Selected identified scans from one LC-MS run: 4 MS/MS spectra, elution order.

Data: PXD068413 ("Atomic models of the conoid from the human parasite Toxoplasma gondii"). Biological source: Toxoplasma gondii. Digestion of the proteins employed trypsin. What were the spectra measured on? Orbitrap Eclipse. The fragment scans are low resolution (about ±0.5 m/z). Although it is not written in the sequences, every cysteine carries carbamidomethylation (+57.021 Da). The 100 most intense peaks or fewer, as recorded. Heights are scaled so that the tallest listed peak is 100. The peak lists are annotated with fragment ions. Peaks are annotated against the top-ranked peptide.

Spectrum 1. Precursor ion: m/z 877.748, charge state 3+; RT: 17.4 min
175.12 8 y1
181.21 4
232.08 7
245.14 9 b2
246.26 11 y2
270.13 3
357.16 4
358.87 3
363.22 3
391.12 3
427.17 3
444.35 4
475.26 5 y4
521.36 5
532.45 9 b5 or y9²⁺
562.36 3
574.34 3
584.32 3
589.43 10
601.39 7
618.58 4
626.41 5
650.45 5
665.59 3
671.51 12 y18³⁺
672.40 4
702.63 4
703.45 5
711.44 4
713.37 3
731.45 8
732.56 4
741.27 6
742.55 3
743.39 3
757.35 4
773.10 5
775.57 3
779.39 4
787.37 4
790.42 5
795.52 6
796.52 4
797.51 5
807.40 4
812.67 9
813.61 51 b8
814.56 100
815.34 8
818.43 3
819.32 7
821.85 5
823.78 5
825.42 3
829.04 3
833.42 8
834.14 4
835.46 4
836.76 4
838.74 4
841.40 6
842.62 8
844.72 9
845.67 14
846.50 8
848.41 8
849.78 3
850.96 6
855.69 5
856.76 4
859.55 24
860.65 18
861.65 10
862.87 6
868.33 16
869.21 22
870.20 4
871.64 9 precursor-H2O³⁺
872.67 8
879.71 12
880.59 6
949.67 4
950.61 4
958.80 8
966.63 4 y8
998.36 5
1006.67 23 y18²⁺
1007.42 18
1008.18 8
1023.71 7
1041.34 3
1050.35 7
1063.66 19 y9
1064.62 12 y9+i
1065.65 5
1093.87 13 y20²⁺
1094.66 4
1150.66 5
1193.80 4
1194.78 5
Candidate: M(ox)PSLSSPPTEHSTAQPPKHENDAR isolated at M+1 85%; alternatively M(ox)PSLSSPPTEHSTAQ(deam)PPKHENDAR 10%
Elemental formula: C109H172N34O40S
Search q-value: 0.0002
Protein: subtilisin (SUB1, S8F5S3)

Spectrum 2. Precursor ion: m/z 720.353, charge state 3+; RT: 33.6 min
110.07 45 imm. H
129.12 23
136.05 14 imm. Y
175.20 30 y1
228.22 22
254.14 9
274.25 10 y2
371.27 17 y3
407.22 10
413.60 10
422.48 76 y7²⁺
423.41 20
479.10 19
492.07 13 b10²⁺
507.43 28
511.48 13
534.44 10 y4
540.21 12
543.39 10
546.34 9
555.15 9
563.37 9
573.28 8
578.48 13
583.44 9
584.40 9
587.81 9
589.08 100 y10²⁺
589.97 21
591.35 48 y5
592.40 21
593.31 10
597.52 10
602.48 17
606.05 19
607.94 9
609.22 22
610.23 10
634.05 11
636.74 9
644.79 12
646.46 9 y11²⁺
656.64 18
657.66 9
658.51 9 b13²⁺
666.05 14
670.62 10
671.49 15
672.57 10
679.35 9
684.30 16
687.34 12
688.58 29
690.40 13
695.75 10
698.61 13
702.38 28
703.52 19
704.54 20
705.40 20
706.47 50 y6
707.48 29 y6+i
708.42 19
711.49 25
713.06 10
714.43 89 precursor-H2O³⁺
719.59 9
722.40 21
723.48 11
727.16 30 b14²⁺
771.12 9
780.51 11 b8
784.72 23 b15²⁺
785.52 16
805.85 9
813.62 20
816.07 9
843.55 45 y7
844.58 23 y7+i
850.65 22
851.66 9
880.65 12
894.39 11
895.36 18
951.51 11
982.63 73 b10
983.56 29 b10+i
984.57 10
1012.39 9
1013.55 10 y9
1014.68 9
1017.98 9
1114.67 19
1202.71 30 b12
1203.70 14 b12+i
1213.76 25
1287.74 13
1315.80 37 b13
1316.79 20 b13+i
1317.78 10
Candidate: RPQQVGGGSDYGLHDGYPVR isolated at M+1 99%
Elemental formula: C93H140N30O30
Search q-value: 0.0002
Protein: Transmembrane protein (TGME49_237230, S8G4M3)

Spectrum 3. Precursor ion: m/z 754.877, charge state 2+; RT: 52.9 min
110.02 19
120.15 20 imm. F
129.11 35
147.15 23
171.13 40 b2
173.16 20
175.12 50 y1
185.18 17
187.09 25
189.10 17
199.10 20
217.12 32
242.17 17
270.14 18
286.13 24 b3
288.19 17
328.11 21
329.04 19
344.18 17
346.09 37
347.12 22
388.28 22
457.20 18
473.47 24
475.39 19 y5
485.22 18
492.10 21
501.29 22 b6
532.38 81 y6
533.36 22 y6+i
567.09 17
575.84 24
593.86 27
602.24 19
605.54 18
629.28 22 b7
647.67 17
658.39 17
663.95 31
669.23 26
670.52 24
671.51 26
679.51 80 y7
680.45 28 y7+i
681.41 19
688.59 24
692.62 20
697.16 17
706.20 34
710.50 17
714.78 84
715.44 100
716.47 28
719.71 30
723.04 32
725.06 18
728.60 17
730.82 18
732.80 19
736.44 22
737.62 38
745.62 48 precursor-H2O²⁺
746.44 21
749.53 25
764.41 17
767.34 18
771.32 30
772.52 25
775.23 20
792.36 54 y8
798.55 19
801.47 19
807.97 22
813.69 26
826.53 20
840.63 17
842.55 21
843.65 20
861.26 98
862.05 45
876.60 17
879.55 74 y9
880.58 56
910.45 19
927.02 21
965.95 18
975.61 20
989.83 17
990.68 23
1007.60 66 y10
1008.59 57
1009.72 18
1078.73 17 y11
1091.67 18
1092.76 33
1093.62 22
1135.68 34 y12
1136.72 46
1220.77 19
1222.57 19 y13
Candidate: LGDSGAQSLFGGTAAR isolated at M+1 90%
Elemental formula: C63H102N20O23
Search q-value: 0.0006
Protein: Uncharacterized protein (TGME49_203780, S8GE26)

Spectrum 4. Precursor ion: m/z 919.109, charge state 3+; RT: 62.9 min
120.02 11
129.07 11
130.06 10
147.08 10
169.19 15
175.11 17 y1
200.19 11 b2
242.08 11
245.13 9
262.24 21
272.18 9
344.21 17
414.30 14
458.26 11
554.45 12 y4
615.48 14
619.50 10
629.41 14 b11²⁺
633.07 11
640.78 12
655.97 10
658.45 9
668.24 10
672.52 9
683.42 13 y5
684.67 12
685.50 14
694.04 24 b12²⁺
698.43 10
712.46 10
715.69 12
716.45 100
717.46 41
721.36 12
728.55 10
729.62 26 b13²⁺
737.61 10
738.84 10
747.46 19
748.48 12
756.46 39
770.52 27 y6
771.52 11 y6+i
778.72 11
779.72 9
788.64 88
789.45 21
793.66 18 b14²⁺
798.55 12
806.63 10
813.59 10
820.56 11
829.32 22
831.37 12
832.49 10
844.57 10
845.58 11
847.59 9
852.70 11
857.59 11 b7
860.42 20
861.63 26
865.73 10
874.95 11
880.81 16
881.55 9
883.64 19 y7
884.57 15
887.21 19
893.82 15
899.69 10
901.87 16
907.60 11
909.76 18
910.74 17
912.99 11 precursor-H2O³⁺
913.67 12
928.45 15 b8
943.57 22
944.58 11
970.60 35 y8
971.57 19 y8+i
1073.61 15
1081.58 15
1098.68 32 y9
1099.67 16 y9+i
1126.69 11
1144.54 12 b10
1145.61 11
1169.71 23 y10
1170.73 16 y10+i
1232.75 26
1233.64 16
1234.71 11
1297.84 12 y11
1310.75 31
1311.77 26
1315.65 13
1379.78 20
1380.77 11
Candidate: AQNYHDKATDLEAQAQSLSEELHR isolated at M+1 99%
Elemental formula: C115H180N36O43
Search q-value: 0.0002
Protein: Uncharacterized protein (TGME49_313480, S8ERD7)